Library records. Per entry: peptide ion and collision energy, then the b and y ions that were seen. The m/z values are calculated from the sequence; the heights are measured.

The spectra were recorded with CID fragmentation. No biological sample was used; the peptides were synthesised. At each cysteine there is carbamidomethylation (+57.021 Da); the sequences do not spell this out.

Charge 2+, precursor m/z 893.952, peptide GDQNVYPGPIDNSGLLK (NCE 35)
260.197 = 3 [y2] / 301.114 = 4 [b3] / 373.281 = 3 [y3]
415.157 = 13 [b4] / 430.248 = 6 [y8 2+] / 430.302 = 6 [y4]
507.285 = 2 [y10 2+] / 514.226 = 105 [b5] / 517.334 = 12 [y5]
555.811 = 8 [y11 2+] / 631.377 = 26 [y6] / 637.343 = 23 [y12 2+]
677.289 = 245 [b6] / 743.899 = 10 [y14 2+] / 746.404 = 34 [y7]
774.342 = 24 [b7] / 807.928 = 19 [y15 2+] / 831.363 = 23 [b8]
859.488 = 11 [y8] / 865.441 = 23 [y16 2+] / 928.416 = 3 [b9]
956.541 = 37 [y9] / 1013.563 = 66 [y10] / 1041.500 = 22 [b10]
1110.615 = 999 [y11] / 1156.527 = 9 [b11] / 1270.570 = 4 [b12]
1273.679 = 442 [y12] / 1357.602 = 7 [b13] / 1372.747 = 17 [y13]
1414.623 = 3 [b14] / 1486.790 = 7 [y14] / 1527.707 = 13 [b15]
1640.792 = 23 [b16]

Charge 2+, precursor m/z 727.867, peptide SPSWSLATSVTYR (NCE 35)
272.124 = 30 [b3] / 338.182 = 94 [y2] / 399.211 = 3 [y7 2+]
439.230 = 290 [y3] / 455.753 = 1 [y8 2+] / 458.203 = 124 [b4]
499.269 = 27 [y9 2+] / 538.298 = 193 [y4] / 545.235 = 115 [b5]
592.309 = 32 [y10 2+] / 625.330 = 430 [y5] / 635.825 = 61 [y11 2+]
658.320 = 190 [b6] / 684.351 = 160 [y12 2+] / 797.415 = 999 [y7]
830.404 = 109 [b8] / 910.499 = 461 [y8] / 917.436 = 45 [b9]
997.531 = 931 [y9] / 1016.505 = 38 [b10] / 1117.552 = 28 [b11]
1183.611 = 193 [y10] / 1270.643 = 121 [y11] / 1280.616 = 22 [b12]
1367.695 = 1 [y12]

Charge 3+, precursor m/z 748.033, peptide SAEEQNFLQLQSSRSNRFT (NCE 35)
212.121 = 1 [y3 2+] / 267.134 = 3 [y2] / 269.143 = 2 [y4 2+]
288.119 = 38 [b3] / 390.709 = 38 [y6 2+] / 417.162 = 56 [b4]
423.235 = 10 [y3] / 434.225 = 61 [y7 2+] / 477.741 = 197 [y8 2+]
537.278 = 15 [y4] / 541.771 = 196 [y9 2+] / 545.220 = 70 [b5]
598.313 = 359 [y10 2+] / 624.310 = 58 [y5] / 659.263 = 78 [b6]
662.342 = 323 [y11 2+] / 718.884 = 552 [y12 2+] / 780.411 = 9 [y6]
792.418 = 448 [y13 2+] / 806.332 = 58 [b7] / 849.440 = 936 [y14 2+]
853.411 = 18 [b15 2+] / 867.443 = 30 [y7] / 910.432 = 21 [b16 2+]
913.469 = 875 [y15 2+] / 919.416 = 67 [b8] / 954.475 = 31 [y8]
977.990 = 999 [y16 2+] / 988.483 = 35 [b17 2+] / 1042.511 = 670 [y17 2+]
1047.474 = 39 [b9] / 1062.017 = 59 [b18 2+] / 1078.030 = 26 [y18 2+]
1082.534 = 18 [y9] / 1160.558 = 21 [b10] / 1195.618 = 7 [y10]
1288.617 = 26 [b11] / 1323.676 = 6 [y11] / 1375.649 = 6 [b12]

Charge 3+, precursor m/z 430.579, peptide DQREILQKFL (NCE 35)
132.102 = 39 [y1] / 200.601 = 7 [b3 2+] / 244.093 = 68 [b2]
268.166 = 2 [y4 2+] / 321.664 = 10 [b5 2+] / 378.206 = 631 [b6 2+]
381.250 = 82 [y6 2+] / 400.194 = 39 [b3] / 407.265 = 183 [y3]
506.283 = 126 [b8 2+] / 529.237 = 348 [b4] / 535.324 = 999 [y4]
579.817 = 512 [b9 2+] / 587.851 = 17 [y9 2+] / 642.321 = 656 [b5]
648.408 = 594 [y5] / 755.405 = 61 [b6] / 761.492 = 19 [y6]
883.463 = 22 [b7] / 890.535 = 2 [y7] / 1011.558 = 11 [b8]

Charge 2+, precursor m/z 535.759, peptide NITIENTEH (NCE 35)
156.077 = 6 [y1] / 228.134 = 256 [b2] / 285.119 = 5 [y2]
315.130 = 1 [y5 2+] / 329.182 = 60 [b3] / 371.672 = 3 [y6 2+]
386.167 = 12 [y3] / 422.196 = 21 [y7 2+] / 442.266 = 28 [b4]
478.738 = 31 [y8 2+] / 500.210 = 56 [y4] / 571.309 = 21 [b5]
629.253 = 212 [y5] / 685.352 = 6 [b6] / 742.337 = 182 [y6]
786.399 = 6 [b7] / 843.384 = 999 [y7] / 915.442 = 12 [b8]
956.468 = 1 [y8]

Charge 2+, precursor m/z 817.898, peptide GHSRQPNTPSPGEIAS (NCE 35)
282.120 = 16 [b3] / 290.171 = 4 [y3] / 419.214 = 3 [y4]
438.221 = 67 [b4] / 476.235 = 3 [y5] / 488.241 = 7 [b9 2+]
566.279 = 235 [b5] / 573.288 = 293 [y6] / 580.284 = 21 [b11 2+]
608.794 = 26 [b12 2+] / 660.320 = 26 [y7] / 663.332 = 12 [b6]
673.316 = 278 [b13 2+] / 677.341 = 7 [y13 2+] / 720.857 = 267 [y14 2+]
729.858 = 535 [b14 2+] / 757.373 = 487 [y8] / 765.376 = 999 [b15 2+]
777.375 = 114 [b7] / 789.387 = 22 [y15 2+] / 858.420 = 76 [y9]
878.423 = 277 [b8] / 972.463 = 7 [y10] / 975.476 = 18 [b9]
1062.508 = 195 [b10] / 1069.516 = 203 [y11] / 1197.575 = 39 [y12]
1216.582 = 8 [b12] / 1345.624 = 22 [b13] / 1353.676 = 66 [y13]
1440.708 = 91 [y14] / 1458.708 = 1 [b14]

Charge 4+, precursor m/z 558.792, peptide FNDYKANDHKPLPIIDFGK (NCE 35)
176.105 = 5 [y3 2+] / 204.134 = 10 [y2] / 262.119 = 62 [b2]
290.160 = 39 [y5 2+] / 334.656 = 15 [b5 2+] / 351.203 = 123 [y3]
369.161 = 21 [b9 3+] / 370.174 = 26 [b6 2+] / 377.146 = 41 [b3]
395.229 = 152 [y7 2+] / 422.252 = 34 [y11 3+] / 427.196 = 78 [b7 2+]
444.211 = 64 [b11 3+] / 460.594 = 61 [y12 3+] / 466.230 = 178 [y4]
484.709 = 94 [b8 2+] / 498.609 = 54 [y13 3+] / 500.297 = 75 [y9 2+]
514.256 = 324 [b13 3+] / 522.288 = 133 [y14 3+] / 540.209 = 999 [b4]
551.951 = 279 [b14 3+] / 553.239 = 62 [b9 2+] / 564.345 = 27 [y10 2+]
579.314 = 285 [y5] / 589.646 = 167 [b15 3+] / 617.286 = 58 [b10 2+]
619.340 = 167 [y16 3+] / 627.988 = 118 [b16 3+] / 632.874 = 112 [y11 2+]
657.683 = 604 [y17 3+] / 668.304 = 25 [b5] / 690.388 = 227 [y12 2+]
692.398 = 96 [y6] / 695.697 = 330 [y18 3+] / 696.018 = 330 [b18 3+]
722.354 = 337 [b12 2+] / 739.341 = 33 [b6] / 747.409 = 49 [y13 2+]
770.881 = 35 [b13 2+] / 789.451 = 362 [y7] / 827.423 = 163 [b14 2+]
853.384 = 10 [b7] / 883.965 = 4 [b15 2+] / 902.535 = 38 [y8]
928.507 = 8 [y16 2+] / 941.478 = 20 [b16 2+] / 968.411 = 18 [b8]
999.587 = 65 [y9] / 1015.013 = 2 [b17 2+] / 1043.042 = 2 [y18 2+]
1043.523 = 2 [b18 2+] / 1105.470 = 2 [b9]

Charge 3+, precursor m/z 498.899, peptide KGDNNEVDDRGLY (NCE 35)
151.079 = 1 [b3 2+] / 182.081 = 103 [y1] / 186.124 = 1 [b2]
208.100 = 1 [b4 2+] / 265.122 = 1 [b5 2+] / 295.165 = 5 [y2]
301.151 = 2 [b3] / 329.643 = 70 [b6 2+] / 352.187 = 9 [y3]
369.674 = 57 [y6 2+] / 379.177 = 174 [b7 2+] / 415.194 = 4 [b4]
419.209 = 62 [y7 2+] / 436.691 = 25 [b8 2+] / 483.730 = 23 [y8 2+]
494.204 = 1 [b9 2+] / 508.288 = 6 [y4] / 529.237 = 24 [b5]
540.751 = 2 [y9 2+] / 572.255 = 25 [b10 2+] / 600.766 = 20 [b11 2+]
623.315 = 33 [y5] / 655.286 = 3 [y11 2+] / 657.308 = 999 [b12 2+]
658.279 = 370 [b6] / 683.797 = 12 [y12 2+] / 738.342 = 318 [y6]
757.348 = 26 [b7] / 837.410 = 52 [y7] / 872.374 = 2 [b8]
966.453 = 1 [y8] / 987.401 = 1 [b9] / 1080.496 = 1 [y9]
1143.503 = 1 [b10]

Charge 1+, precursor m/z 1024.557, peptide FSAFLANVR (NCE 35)
306.145 = 291 [b3] / 388.230 = 244 [y3] / 453.213 = 405 [b4]
459.267 = 999 [y4] / 566.297 = 556 [b5] / 572.352 = 667 [y5]
637.334 = 668 [b6] / 719.420 = 658 [y6] / 751.377 = 482 [b7]
790.457 = 666 [y7] / 850.446 = 777 [b8] / 877.489 = 612 [y8]

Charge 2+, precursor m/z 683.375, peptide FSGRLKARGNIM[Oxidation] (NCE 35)
235.108 = 11 [b2] / 279.137 = 32 [y2] / 292.129 = 7 [b3]
345.208 = 6 [b6 2+] / 393.180 = 2 [y3] / 448.230 = 244 [b4]
450.202 = 54 [y4] / 458.777 = 329 [b8 2+] / 487.288 = 41 [b9 2+]
544.310 = 238 [b10 2+] / 561.314 = 78 [b5] / 566.324 = 67 [y10 2+]
600.852 = 918 [b11 2+] / 606.303 = 136 [y5] / 609.840 = 999 [y11 2+]
677.340 = 34 [y6] / 689.409 = 84 [b6] / 760.446 = 60 [b7]
805.435 = 107 [y7] / 916.548 = 98 [b8] / 918.519 = 273 [y8]
973.569 = 11 [b9] / 1074.620 = 6 [y9] / 1087.612 = 15 [b10]
1131.641 = 8 [y10] / 1200.696 = 63 [b11] / 1218.674 = 17 [y11]

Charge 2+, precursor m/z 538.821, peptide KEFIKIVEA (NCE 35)
219.098 = 151 [y2] / 258.145 = 141 [b2] / 318.166 = 112 [y3]
323.700 = 5 [b5 2+] / 336.718 = 3 [y6 2+] / 380.242 = 6 [b6 2+]
405.213 = 116 [b3] / 410.252 = 2 [y7 2+] / 429.776 = 95 [b7 2+]
431.250 = 84 [y4] / 474.774 = 1 [y8 2+] / 494.297 = 599 [b8 2+]
518.297 = 472 [b4] / 559.345 = 293 [y5] / 646.392 = 206 [b5]
672.429 = 156 [y6] / 759.476 = 279 [b6] / 819.497 = 684 [y7]
858.545 = 669 [b7] / 948.540 = 999 [y8] / 987.587 = 23 [b8]